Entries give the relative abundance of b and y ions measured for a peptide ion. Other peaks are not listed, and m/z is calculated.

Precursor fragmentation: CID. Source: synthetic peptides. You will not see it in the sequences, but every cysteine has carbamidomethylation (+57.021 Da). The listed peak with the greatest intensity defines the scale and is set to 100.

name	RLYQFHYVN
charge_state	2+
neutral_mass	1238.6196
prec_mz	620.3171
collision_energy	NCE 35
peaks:
(232.129 2) y2
(395.193 2) y3
(423.224 45) b6++
(433.256 4) b3
(504.756 100) b7++
(532.251 5) y4
(542.267 2) y8++
(554.290 86) b8++
(561.314 4) b4
(679.320 2) y5
(708.383 9) b5
(845.442 21) b6
(1008.505 8) b7

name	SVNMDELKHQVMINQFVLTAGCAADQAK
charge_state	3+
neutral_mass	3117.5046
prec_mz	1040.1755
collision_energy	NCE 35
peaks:
(346.208 2) y3
(382.174 1) y7++
(410.685 2) y8++
(432.191 2) b4
(446.203 7) y9++
(459.223 3) b8++
(461.235 6) y4
(496.727 3) y10++
(527.753 10) b9++
(532.273 4) y5
(547.218 4) b5
(553.269 4) y11++
(591.782 2) b10++
(603.310 10) y6
(641.316 9) b11++
(676.261 4) b6
(706.837 9) b12++
(740.367 14) y14++
(763.340 27) y7
(789.345 8) b7
(797.388 10) y15++
(820.362 100) y8
(853.930 10) y16++
(884.429 36) b15++
(891.399 46) y9
(917.440 22) b8
(919.450 10) y17++
(957.964 33) b16++
(968.985 11) y18++
(992.447 79) y10
(1007.498 94) b17++
(1054.499 7) b9
(1064.040 43) b18++
(1101.543 12) y20++
(1105.531 83) y11
(1114.564 35) b19++
(1150.082 62) b20++
(1165.591 11) y21++
(1178.593 16) b21++
(1182.557 10) b10
(1204.599 45) y12
(1222.133 11) y22++
(1258.608 15) b22++
(1281.626 26) b11
(1286.654 9) y23++
(1294.127 8) b23++
(1329.646 22) b24++
(1344.168 11) y24++
(1351.667 31) y13
(1387.159 14) b25++
(1409.688 7) y25++
(1412.666 12) b12
(1451.188 16) b26++
(1466.709 9) y26++
(1479.726 12) y14
(1486.707 22) b27++
(1516.244 2) y27++
(1525.750 10) b13
(1593.769 19) y15
(1639.793 6) b14
(1706.853 5) y16
(1837.894 3) y17
(1914.920 1) b16

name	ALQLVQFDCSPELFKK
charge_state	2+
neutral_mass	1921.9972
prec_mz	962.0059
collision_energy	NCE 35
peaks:
(275.208 3) y2
(313.187 24) b3
(422.276 21) y3
(426.271 31) b4
(525.340 30) b5
(535.360 9) y4
(635.810 3) y10++
(653.398 16) b6
(664.403 21) y5
(699.840 5) y11++
(749.374 13) y12++
(761.456 52) y6
(800.466 19) b7
(805.916 24) y13++
(848.488 26) y7
(869.945 42) y14++
(888.953 8) b15++
(915.493 32) b8
(926.487 29) y15++
(1008.518 80) y8
(1075.524 9) b9
(1123.545 57) y9
(1162.556 9) b10
(1270.614 85) y10
(1388.651 7) b12
(1398.672 100) y11
(1497.741 47) y12
(1501.736 5) b13
(1610.825 9) y13
(1648.804 9) b14
(1776.899 2) b15

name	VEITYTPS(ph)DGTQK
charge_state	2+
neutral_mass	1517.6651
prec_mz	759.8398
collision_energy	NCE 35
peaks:
(229.118 13) b2
(275.171 3) y2
(342.202 24) b3
(358.137 3) y6++
(376.219 5) y3
(406.663 3) y7++
(433.241 11) y4
(443.250 18) b4
(457.187 3) y8++
(538.718 5) y9++
(548.267 6) y5
(589.242 25) y10++
(606.313 47) b5
(645.784 53) y11++
(707.361 67) b6
(710.306 55) y12++
(715.266 54) y6
(804.414 12) b7
(812.319 99) y7
(913.366 100) y8
(1076.430 33) y9
(1086.439 6) b9
(1177.477 36) y10
(1290.561 8) y11
(1372.567 2) b12

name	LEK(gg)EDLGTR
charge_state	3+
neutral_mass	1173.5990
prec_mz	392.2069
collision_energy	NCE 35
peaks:
(175.119 3) y1
(223.640 8) y4++
(243.134 13) b2
(276.167 8) y2
(281.153 3) y5++
(307.661 9) b4++
(333.188 100) y3
(345.674 2) y6++
(365.174 16) b5++
(421.716 39) b6++
(446.272 14) y4
(450.227 3) b7++
(466.743 23) y7++
(485.272 13) b3
(500.751 1) b8++
(531.265 23) y8++
(561.299 6) y5
(614.314 5) b4
(729.341 9) b5

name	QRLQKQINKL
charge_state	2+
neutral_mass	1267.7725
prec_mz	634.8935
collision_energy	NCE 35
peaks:
(374.240 1) y3
(391.735 9) b6++
(448.277 21) b7++
(505.299 45) b8++
(569.346 100) b9++
(782.463 3) b6
(895.547 16) b7
(984.620 5) y8
(1009.590 5) b8
(1137.685 3) b9

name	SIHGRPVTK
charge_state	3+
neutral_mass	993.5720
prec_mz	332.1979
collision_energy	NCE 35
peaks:
(147.113 3) y1
(174.118 3) y3++
(201.123 8) b2
(248.160 1) y2
(276.156 4) b5++
(324.682 3) b6++
(338.182 2) b3
(374.217 2) b7++
(397.735 100) y7++
(424.741 5) b8++
(444.282 2) y4
(454.277 2) y8++

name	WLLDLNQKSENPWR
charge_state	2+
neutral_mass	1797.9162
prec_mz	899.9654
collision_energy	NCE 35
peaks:
(300.171 11) b2
(361.198 3) y2
(413.255 5) b3
(458.251 37) y3
(458.735 7) y7++
(528.282 17) b4
(572.294 51) y4
(579.786 4) y9++
(614.322 1) b10++
(636.328 33) y10++
(641.366 7) b5
(693.842 32) y11++
(701.337 21) y5
(750.384 85) y12++
(755.409 5) b6
(788.369 100) y6
(806.926 22) y13++
(883.467 14) b7
(916.464 49) y7
(1011.562 12) b8
(1044.522 31) y8
(1098.594 7) b9
(1158.565 68) y9
(1227.637 21) b10
(1271.649 43) y10
(1341.680 25) b11
(1386.676 30) y11
(1438.733 1) b12
(1499.760 20) y12
(1624.812 6) b13

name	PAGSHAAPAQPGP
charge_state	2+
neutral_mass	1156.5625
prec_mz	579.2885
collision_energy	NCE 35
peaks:
(173.092 3) y2
(270.145 48) y3
(398.203 2) y4
(444.720 2) b10++
(450.210 2) b5
(493.246 4) b11++
(495.244 1) y11++
(521.247 34) b6
(530.762 2) y12++
(566.293 20) y6
(592.284 19) b7
(637.330 2) y7
(708.367 1) y8
(760.374 3) b9
(888.432 100) b10
(1042.506 3) b12